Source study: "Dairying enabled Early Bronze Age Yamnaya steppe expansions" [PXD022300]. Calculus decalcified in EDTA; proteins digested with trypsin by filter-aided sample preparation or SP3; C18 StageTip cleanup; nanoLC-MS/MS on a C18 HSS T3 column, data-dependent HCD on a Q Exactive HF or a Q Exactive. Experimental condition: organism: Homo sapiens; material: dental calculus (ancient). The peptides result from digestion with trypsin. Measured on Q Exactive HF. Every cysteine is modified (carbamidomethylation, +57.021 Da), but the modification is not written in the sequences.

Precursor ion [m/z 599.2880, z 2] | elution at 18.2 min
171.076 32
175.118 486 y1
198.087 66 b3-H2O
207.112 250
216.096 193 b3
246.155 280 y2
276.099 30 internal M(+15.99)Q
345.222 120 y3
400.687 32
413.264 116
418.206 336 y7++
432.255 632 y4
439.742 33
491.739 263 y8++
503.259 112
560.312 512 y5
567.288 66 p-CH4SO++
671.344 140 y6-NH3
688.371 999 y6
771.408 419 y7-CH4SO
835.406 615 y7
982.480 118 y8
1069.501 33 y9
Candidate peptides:
- GASFM(+15.99)QQSVAR - 0.99
Mods: oxidation on M5
Chemical formula: C49H80N16O17S
Intensity explained: 90%
Cleavages seen: 9 of 10
Order taken from the database: G1-A2